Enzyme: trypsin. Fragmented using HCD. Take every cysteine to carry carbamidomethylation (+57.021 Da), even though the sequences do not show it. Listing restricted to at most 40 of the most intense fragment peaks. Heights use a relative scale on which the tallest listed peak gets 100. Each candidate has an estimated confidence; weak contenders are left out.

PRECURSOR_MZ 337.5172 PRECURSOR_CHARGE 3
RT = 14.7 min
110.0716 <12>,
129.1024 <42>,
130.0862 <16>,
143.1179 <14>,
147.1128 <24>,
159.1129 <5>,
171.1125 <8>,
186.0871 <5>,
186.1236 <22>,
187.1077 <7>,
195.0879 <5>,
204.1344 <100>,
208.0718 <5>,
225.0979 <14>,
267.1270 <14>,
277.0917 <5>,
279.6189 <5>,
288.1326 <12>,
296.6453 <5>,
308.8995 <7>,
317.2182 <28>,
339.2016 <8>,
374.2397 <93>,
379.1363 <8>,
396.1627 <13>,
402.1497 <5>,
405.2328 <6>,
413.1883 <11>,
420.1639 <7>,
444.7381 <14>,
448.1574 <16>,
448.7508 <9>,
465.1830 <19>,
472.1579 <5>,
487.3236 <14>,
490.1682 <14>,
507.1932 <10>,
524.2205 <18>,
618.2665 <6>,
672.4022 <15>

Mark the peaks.
147.11 → y1 +K
204.13 → y2 +G
317.22 → y3 +L
159.11 → y3^2
374.24 → y4 +G
487.32 → y5 +L
672.40 → y7 +GQ
405.23 → y8^2 +H
448.75 → y9^2 +S
396.16 → b4
524.22 → b5 +Q
129.10 → y1-18
130.09 → y1-17
186.12 → y2-18
187.11 → y2-17
379.14 → b4-17
507.19 → b5-17
143.12 → int LG-28
171.11 → int LG
186.09 → int GQ
195.09 → int HG
225.10 → int SH
110.07 → imm. H

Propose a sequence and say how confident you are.
#1 NSHGQLGLGK: 0.99

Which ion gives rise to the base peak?
The m/z 204.1344 peak is y2, meaning the last 2 residues (GK), charge 1+.

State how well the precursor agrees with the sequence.
Calc. m/z 337.5174, error -0.7 ppm.

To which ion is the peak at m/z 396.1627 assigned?
m/z 396.1627 = b4; the first 4 residues (NSHG), charge 1+.